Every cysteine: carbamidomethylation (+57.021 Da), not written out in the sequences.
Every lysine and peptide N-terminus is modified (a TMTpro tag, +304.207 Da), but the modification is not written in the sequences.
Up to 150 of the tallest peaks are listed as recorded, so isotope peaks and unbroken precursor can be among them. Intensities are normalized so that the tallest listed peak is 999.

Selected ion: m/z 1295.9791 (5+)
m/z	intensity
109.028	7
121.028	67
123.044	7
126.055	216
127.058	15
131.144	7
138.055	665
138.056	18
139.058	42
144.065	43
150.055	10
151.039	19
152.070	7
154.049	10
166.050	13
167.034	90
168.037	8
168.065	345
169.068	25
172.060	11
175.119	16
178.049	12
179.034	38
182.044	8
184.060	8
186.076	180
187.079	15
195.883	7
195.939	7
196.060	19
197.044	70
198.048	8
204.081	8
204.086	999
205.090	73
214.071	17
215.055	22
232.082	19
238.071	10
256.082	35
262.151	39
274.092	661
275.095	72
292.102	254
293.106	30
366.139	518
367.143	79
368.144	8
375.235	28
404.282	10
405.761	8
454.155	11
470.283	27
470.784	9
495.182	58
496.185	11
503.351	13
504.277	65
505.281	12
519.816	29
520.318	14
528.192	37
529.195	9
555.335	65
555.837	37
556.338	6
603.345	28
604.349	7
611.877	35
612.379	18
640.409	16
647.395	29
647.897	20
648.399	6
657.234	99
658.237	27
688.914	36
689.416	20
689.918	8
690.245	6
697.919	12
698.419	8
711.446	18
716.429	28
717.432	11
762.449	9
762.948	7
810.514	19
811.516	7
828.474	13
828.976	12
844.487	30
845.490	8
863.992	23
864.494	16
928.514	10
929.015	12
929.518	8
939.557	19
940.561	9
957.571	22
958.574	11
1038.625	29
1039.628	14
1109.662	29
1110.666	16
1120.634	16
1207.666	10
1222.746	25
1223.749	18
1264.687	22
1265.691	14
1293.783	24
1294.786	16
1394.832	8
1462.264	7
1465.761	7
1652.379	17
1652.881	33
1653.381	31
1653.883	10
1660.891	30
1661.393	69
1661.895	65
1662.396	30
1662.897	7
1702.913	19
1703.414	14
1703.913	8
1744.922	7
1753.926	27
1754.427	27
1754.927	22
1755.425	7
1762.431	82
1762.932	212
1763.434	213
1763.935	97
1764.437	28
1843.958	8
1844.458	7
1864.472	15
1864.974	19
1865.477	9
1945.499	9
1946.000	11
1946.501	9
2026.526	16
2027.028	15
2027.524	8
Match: VVHAVEVALATFNAESNGSYLQLVEISR carrying about 3155 Da of N-glycan of unsettled composition
Certainty: 90%
Also possible: none in contention
Assigned peaks:
reporter ion	131.144
HexNAc fragment	138.055
HexNAc fragment isotope	139.058
HexNAc fragment	144.065
HexNAc-2H2O	168.065
HexNAc-2H2O isotope	169.068
y1+	175.119
HexNAc-H2O	186.076
HexNAc-H2O isotope	187.079
HexNAc	204.086
HexNAc isotope	205.090
y2+	262.151
NeuAc-H2O	274.092
NeuAc-H2O isotope	275.095
NeuAc	292.102
NeuAc isotope	293.106
HexHexNAc	366.139
HexHexNAc isotope	367.143
HexHexNAc 2nd isotope	368.144
y3+	375.235
b1+	404.282
b6++	470.283
b6++ isotope	470.784
b2+	503.351
y4+	504.277
y4+ isotope	505.281
b7++	519.816
b7++ isotope	520.318
Hex2HexNAc	528.192
Hex2HexNAc isotope	529.195
b8++	555.335
b8++ isotope	555.837
b8++ 2nd isotope	556.338
y5+	603.345
y5+ isotope	604.349
b9++	611.877
b9++ isotope	612.379
b3+	640.409
b10++	647.395
b10++ isotope	647.897
b10++ 2nd isotope	648.399
HexHexNAcNeuAc	657.234
HexHexNAcNeuAc isotope	658.237
b11-H2O++	688.914
b11-H2O++ isotope	689.416
b11-H2O++ 2nd isotope	689.918
b11++	697.919
b11++ isotope	698.419
b4+	711.446
y6+	716.429
y6+ isotope	717.432
b5+	810.514
b5+ isotope	811.516
b13++	828.474
b13++ isotope	828.976
y7+	844.487
y7+ isotope	845.490
b14++	863.992
b14++ isotope	864.494
b6+	939.557
b6+ isotope	940.561
y8+	957.571
y8+ isotope	958.574
b7+	1038.625
b7+ isotope	1039.628
b8+	1109.662
b8+ isotope	1110.666
y9+	1120.634
b9+	1222.746
b9+ isotope	1223.749
y11+	1264.687
y11+ isotope	1265.691
b10+	1293.783
b10+ isotope	1294.786
Y0++	1660.891
Y0++ isotope	1661.393
Y0++ 2nd isotope	1661.895
Y0++ 3rd isotope	1662.396
Y1++	1762.431
Y1++ isotope	1762.932
Y1++ 2nd isotope	1763.434
Y1++ 3rd isotope	1763.935

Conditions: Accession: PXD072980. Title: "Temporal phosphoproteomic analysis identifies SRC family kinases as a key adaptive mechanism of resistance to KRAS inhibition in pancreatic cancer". Sample origin: Homo sapiens. Sample details: strain: SW1990; material: pancreatic cancer cells. Digestion was done with trypsin. The mass spectrometer used was Orbitrap Exploris 480, with HCD as the fragmentation method.